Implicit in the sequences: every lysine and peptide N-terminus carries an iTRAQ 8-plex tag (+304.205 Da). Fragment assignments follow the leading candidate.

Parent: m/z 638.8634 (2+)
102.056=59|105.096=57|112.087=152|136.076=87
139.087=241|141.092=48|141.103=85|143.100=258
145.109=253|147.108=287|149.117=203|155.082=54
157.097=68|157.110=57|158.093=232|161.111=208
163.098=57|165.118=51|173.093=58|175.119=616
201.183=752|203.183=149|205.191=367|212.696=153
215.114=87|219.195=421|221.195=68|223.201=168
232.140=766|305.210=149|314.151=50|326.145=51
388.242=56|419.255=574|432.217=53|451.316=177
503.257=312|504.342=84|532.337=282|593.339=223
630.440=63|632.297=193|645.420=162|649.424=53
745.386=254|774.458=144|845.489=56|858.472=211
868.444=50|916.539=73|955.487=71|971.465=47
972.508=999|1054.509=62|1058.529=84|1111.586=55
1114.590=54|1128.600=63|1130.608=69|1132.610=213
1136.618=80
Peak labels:
mz,ion
102.056,Imm-E
112.087,Imm-R-NH3
158.093,y1-NH3+
175.119,y1+
215.114,y2-NH3+
232.140,y2+
305.210,intact tag
419.255,b1+
432.217,y4+
503.257,y5+
504.342,a2+
532.337,b2+
632.297,y6+
645.420,b3+
745.386,y7+
774.458,b4+
845.489,b5+
858.472,y8+
916.539,b6+
Leading candidate: NLLEAAEGR
ID confidence: 0.99
Precursor mass error: +2.6 ppm; Backbone bonds with an ion: 8 of 8; Protein's organism: Acanthochromis polyacanthus; Precursor neutral mass: 1275.712 Da

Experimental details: The sample was taken from Acanthochromis polyacanthus. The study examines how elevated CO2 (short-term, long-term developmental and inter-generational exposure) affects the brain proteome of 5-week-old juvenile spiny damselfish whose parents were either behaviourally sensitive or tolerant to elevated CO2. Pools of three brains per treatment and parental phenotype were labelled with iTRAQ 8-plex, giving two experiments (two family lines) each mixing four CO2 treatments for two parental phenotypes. The sample: material: whole brain; time: juvenile, 5 weeks old; extract: protein, tryptic peptides, SCX fractionated; mixed channels: control and elevated CO2 (short-term, long-term, inter-generational) for sensitive and tolerant parental phenotypes. Enzyme used for proteolysis: trypsin. Tandem mass spectra were obtained on Q Exactive HF.